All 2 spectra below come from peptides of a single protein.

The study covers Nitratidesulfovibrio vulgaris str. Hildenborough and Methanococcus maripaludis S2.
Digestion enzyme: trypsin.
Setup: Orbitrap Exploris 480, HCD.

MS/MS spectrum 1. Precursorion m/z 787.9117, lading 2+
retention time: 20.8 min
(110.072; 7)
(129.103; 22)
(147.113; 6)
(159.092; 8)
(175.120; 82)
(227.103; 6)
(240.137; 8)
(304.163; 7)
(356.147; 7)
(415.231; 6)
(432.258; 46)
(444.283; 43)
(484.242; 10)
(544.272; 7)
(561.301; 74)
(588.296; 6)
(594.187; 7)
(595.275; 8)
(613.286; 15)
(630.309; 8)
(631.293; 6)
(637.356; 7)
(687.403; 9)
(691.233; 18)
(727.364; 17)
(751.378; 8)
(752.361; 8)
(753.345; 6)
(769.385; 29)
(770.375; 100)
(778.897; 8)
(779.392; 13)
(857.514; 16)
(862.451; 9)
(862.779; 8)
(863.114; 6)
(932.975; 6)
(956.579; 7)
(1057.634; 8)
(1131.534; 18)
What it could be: {"WDSETVAVKDPSLK": "high, 99%"}
Annotation:
y1-H2O	129.103
y1	147.113
imm. W	159.092
y4	444.283
y12 2+	637.356
y6	687.403
parent-H2O 2+	778.897
parent-NH3 2+	779.392
y8	857.514
y9	956.579
y10	1057.634
b10	1131.534

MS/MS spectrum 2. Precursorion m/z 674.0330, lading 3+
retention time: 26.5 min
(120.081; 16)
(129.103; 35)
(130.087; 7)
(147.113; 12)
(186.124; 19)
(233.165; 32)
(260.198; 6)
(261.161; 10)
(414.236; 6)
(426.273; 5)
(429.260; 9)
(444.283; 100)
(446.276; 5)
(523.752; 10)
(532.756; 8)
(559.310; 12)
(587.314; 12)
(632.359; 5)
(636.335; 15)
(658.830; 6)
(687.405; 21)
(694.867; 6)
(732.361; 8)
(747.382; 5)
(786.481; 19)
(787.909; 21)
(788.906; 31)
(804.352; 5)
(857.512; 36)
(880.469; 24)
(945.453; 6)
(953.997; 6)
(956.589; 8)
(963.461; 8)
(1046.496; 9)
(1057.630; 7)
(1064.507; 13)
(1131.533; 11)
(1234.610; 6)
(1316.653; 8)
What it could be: {"LFGKWDSETVAVKDPSLK": "high, 99%"}
Annotation:
imm. F	120.081
y1-H2O	129.103
y1-NH3	130.087
y1	147.113
internal GK	186.124
a2	233.165
y2	260.198
b2	261.161
internal AVKD	414.236
y4-H2O	426.273
y8 2+	429.260
y4	444.283
b4	446.276
b9-H2O 2+	523.752
b9 2+	532.756
y5	559.310
y16 3+	587.314
b5	632.359
y17 3+	636.335
b12-NH3 2+	658.830
y6	687.405
y13 2+	694.867
b6	747.382
y7	786.481
y14 2+	787.909
b14 2+	788.906
y8	857.512
y16 2+	880.469
b8-H2O	945.453
y17 2+	953.997
y9	956.589
b8	963.461
b9-H2O	1046.496
y10	1057.630
b9	1064.507
b11	1234.610
b12-NH3	1316.653

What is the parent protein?
Small ribosomal subunit protein uS7 (rps7, Q6LXI3, Methanococcus maripaludis).

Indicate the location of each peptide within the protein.
LFGKWDSETVAVKDPSLK (5-22), WDSETVAVKDPSLK (9-22).

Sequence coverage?
Coverage by residue: 18 of 188 (10%).